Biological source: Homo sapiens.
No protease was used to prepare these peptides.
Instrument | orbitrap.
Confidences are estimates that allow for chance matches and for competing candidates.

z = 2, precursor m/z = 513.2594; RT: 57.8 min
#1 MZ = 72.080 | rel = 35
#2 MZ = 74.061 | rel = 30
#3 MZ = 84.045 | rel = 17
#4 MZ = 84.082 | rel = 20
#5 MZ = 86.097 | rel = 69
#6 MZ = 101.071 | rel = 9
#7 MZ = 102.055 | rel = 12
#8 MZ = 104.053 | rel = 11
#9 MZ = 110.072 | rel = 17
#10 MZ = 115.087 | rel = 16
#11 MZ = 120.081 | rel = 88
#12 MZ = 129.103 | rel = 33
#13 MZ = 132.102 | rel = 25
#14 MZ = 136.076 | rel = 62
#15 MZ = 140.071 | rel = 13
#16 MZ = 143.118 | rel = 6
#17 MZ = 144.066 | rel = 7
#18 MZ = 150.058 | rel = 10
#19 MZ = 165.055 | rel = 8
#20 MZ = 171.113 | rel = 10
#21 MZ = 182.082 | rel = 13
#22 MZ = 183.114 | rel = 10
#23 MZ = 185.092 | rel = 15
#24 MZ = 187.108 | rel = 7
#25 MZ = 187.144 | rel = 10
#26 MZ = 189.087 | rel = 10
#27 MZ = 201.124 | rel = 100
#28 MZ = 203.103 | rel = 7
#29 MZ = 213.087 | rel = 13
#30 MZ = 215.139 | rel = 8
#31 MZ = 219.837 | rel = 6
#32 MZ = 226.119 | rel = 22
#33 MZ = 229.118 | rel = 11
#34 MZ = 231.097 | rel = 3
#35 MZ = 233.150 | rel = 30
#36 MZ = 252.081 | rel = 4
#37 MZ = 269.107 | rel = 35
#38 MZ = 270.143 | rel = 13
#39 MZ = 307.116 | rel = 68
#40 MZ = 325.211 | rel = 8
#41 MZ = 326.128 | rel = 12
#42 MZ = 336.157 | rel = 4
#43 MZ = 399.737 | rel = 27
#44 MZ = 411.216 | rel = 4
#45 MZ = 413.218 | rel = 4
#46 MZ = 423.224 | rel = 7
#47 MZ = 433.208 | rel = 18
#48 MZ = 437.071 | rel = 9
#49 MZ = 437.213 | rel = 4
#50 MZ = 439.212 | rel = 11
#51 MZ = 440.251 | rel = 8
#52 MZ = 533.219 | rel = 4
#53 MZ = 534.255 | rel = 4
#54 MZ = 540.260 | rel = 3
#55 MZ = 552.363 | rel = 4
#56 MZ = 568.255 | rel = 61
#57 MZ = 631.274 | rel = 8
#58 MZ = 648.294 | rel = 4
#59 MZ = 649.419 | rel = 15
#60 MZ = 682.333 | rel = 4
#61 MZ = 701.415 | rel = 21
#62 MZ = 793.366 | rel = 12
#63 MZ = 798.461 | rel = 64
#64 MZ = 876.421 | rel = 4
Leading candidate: MHGLEPQTI (0.99)
Modifications: none; Chemical formula: C44H72N12O14S; Calculated monoisotopic mass: 1024.5012 Da; Mass error: +3.0 ppm; Share of listed intensity explained: 31%; Cleavages seen: 6 of 8; Protein's organism: Homo sapiens; Measured neutral mass: 1024.504 Da; Stretches of unproven order: M1-H2, P6-Q7
Peak assignments:
#1 MZ = 72.080 | rel = 35 | annotation = unknown
#2 MZ = 74.061 | rel = 30 | annotation = T immonium
#3 MZ = 84.045 | rel = 17 | annotation = E-18 immonium
#4 MZ = 84.082 | rel = 20 | annotation = unknown
#5 MZ = 86.097 | rel = 69 | annotation = L/I immonium
#6 MZ = 101.071 | rel = 9 | annotation = Q immonium
#7 MZ = 102.055 | rel = 12 | annotation = E immonium
#8 MZ = 104.053 | rel = 11 | annotation = M immonium
#9 MZ = 110.072 | rel = 17 | annotation = H immonium
#10 MZ = 115.087 | rel = 16 | annotation = unknown
#11 MZ = 120.081 | rel = 88 | annotation = unknown
#12 MZ = 129.103 | rel = 33 | annotation = unknown
#13 MZ = 132.102 | rel = 25 | annotation = y1
#14 MZ = 136.076 | rel = 62 | annotation = unknown
#15 MZ = 140.071 | rel = 13 | annotation = unknown
#16 MZ = 143.118 | rel = 6 | annotation = unknown
#17 MZ = 144.066 | rel = 7 | annotation = unknown
#18 MZ = 150.058 | rel = 10 | annotation = unknown
#19 MZ = 165.055 | rel = 8 | annotation = unknown
#20 MZ = 171.113 | rel = 10 | annotation = unknown
#21 MZ = 182.082 | rel = 13 | annotation = unknown
#22 MZ = 183.114 | rel = 10 | annotation = unknown
#23 MZ = 185.092 | rel = 15 | annotation = unknown
#24 MZ = 187.108 | rel = 7 | annotation = unknown
#25 MZ = 187.144 | rel = 10 | annotation = unknown
#26 MZ = 189.087 | rel = 10 | annotation = unknown
#27 MZ = 201.124 | rel = 100 | annotation = unknown
#28 MZ = 203.103 | rel = 7 | annotation = unknown
#29 MZ = 213.087 | rel = 13 | annotation = unknown
#30 MZ = 215.139 | rel = 8 | annotation = y2-18
#31 MZ = 219.837 | rel = 6 | annotation = unknown
#32 MZ = 226.119 | rel = 22 | annotation = unknown
#33 MZ = 229.118 | rel = 11 | annotation = unknown
#34 MZ = 231.097 | rel = 3 | annotation = unknown
#35 MZ = 233.150 | rel = 30 | annotation = y2
#36 MZ = 252.081 | rel = 4 | annotation = unknown
#37 MZ = 269.107 | rel = 35 | annotation = b2
#38 MZ = 270.143 | rel = 13 | annotation = unknown
#39 MZ = 307.116 | rel = 68 | annotation = unknown
#40 MZ = 325.211 | rel = 8 | annotation = unknown
#41 MZ = 326.128 | rel = 12 | annotation = b3
#42 MZ = 336.157 | rel = 4 | annotation = unknown
#43 MZ = 399.737 | rel = 27 | annotation = unknown
#44 MZ = 411.216 | rel = 4 | annotation = a4
#45 MZ = 413.218 | rel = 4 | annotation = unknown
#46 MZ = 423.224 | rel = 7 | annotation = unknown
#47 MZ = 433.208 | rel = 18 | annotation = unknown
#48 MZ = 437.071 | rel = 9 | annotation = unknown
#49 MZ = 437.213 | rel = 4 | annotation = internal-HGLE
#50 MZ = 439.212 | rel = 11 | annotation = b4
#51 MZ = 440.251 | rel = 8 | annotation = y4-18
#52 MZ = 533.219 | rel = 4 | annotation = unknown
#53 MZ = 534.255 | rel = 4 | annotation = unknown
#54 MZ = 540.260 | rel = 3 | annotation = a5
#55 MZ = 552.363 | rel = 4 | annotation = unknown
#56 MZ = 568.255 | rel = 61 | annotation = b5
#57 MZ = 631.274 | rel = 8 | annotation = unknown
#58 MZ = 648.294 | rel = 4 | annotation = unknown
#59 MZ = 649.419 | rel = 15 | annotation = unknown
#60 MZ = 682.333 | rel = 4 | annotation = unknown
#61 MZ = 701.415 | rel = 21 | annotation = unknown
#62 MZ = 793.366 | rel = 12 | annotation = b7
#63 MZ = 798.461 | rel = 64 | annotation = unknown
#64 MZ = 876.421 | rel = 4 | annotation = unknown